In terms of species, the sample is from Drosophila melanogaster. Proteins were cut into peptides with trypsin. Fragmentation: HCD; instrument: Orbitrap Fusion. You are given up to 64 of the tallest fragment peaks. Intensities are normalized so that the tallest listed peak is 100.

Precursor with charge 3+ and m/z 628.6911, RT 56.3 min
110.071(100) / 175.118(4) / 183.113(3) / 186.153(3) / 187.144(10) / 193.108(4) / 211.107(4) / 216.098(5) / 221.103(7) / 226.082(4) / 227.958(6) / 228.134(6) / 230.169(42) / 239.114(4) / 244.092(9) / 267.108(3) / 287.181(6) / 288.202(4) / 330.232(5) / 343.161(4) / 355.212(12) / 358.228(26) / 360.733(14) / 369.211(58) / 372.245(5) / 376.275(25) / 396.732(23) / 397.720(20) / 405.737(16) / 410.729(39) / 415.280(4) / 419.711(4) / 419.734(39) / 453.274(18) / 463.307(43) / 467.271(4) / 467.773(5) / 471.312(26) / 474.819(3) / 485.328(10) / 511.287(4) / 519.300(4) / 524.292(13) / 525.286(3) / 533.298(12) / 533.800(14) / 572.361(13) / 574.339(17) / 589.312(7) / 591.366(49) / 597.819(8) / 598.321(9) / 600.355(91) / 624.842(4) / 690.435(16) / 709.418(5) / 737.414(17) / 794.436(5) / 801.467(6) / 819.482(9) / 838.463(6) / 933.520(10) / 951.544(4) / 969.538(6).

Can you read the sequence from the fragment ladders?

Given a precursor m/z of 628.6911 and a charge of 3+, the neutral mass equals 1883.051 Da.

y series | from C-terminus | start H2O + H+ (19.018):
y1 376.275: +357.257 = K(+229.16)
y2 463.307: +87.032 = S
y3 591.366: +128.059 = Q
y4 690.435: +99.069 = V
y5 819.482: +129.047 = E
y6 933.520: +114.038 = N
What is left from the last y ion to MH+: 950.54 = an unresolved gap

Start at 1.007 (a proton) and follow the b series from the N-terminus:
b1 358.228: +357.221 = Q with the terminal +229.16
b2 471.312: +113.084 = L/I
b3 600.355: +129.043 = a mass that would fit E
b4 737.414: +137.059 = H
b5 838.463: +101.049 = T
b6 951.544: +113.081 = L/I

These steps get as far as [+229.1629]-QL[gap 129.043]HTLNEVQSK[+229.1629], leaving the gaps open. L = Leu or Ile.

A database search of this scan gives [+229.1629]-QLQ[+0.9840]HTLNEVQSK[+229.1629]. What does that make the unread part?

Q[+0.9840] accounts for the 129.043 gap (calc. 129.043).
The peptide's calculated mass is 1883.052 Da.

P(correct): 0.99
Identified fragments:
- 110.071: immonium H
- 216.098: internal QS
- 221.103: internal HT-H2O
- 226.082: internal NE-H2O
- 228.134: internal LN
- 230.169: intact tag
- 239.114: internal HT
- 244.092: internal NE
- 267.108: internal Q[+0.9840]H
- 287.181: y3-H2O++
- 330.232: a1
- 343.161: internal NEV
- 358.228: b1
- 369.211: b4++
- 376.275: y1
- 410.729: b5-H2O++
- 419.734: b5++
- 463.307: y2
- 471.312: b2
- 524.292: b7-H2O++
- 533.298: b7++
- 533.800: b7++ M+1
- 572.361: a3
- 591.366: y3
- 597.819: b8++
- 598.321: b8++ M+1
- 600.355: b3
- 690.435: y4
- 709.418: a4
- 737.414: b4
- 801.467: y5-H2O
- 819.482: y5
- 838.463: b5
- 933.520: y6
- 951.544: b6